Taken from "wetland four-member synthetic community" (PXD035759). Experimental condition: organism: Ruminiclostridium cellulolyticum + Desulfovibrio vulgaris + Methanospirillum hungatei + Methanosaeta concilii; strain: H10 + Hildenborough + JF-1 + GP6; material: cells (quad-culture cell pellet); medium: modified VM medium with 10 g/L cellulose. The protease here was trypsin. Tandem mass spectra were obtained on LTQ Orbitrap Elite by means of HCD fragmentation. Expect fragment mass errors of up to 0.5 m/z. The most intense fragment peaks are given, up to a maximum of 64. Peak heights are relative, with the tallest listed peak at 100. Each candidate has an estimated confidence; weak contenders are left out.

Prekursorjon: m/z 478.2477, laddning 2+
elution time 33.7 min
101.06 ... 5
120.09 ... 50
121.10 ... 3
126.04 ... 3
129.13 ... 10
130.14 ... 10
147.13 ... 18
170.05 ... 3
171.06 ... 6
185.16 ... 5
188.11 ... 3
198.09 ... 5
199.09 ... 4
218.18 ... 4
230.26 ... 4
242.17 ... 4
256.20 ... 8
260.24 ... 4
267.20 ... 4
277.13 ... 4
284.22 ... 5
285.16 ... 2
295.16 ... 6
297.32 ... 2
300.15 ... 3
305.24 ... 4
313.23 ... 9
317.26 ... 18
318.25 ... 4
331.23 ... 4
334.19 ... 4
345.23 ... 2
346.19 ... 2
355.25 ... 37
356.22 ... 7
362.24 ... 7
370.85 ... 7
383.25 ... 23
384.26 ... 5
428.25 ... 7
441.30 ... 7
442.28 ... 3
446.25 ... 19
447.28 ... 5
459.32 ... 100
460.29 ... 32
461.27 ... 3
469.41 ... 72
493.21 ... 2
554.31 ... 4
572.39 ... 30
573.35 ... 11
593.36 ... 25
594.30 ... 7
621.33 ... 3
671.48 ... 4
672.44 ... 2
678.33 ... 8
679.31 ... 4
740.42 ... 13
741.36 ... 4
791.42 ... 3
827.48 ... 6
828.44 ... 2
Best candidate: QSFFEGLK
Match confidence: 99%
Molecular formula: C45H66N10O13
Theoretical neutral mass: 954.4811 Da
Error: -0.2 ppm
Backbone bonds with an ion: 7 of 7
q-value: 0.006
From protein: Methionine aminopeptidase (map, B8I801)
Position in protein: 135-142
Fragment assignments:
mz,ion
101.06,a1
120.09,imm F
129.13,y1-H2O
147.13,y1
188.11,a2
198.09,b2-H2O
242.17,y2-H2O
260.24,y2
317.26,y3
345.23,b3-H2O
428.25,y4-H2O
446.25,y4
447.28,y4 13C
469.41,parent-H2O(2+)
493.21,b4-NH3
593.36,y5
594.30,y5 13C
621.33,b5-H2O
678.33,b6-H2O
740.42,y6
741.36,y6 13C
791.42,b7-H2O
827.48,y7
828.44,y7 13C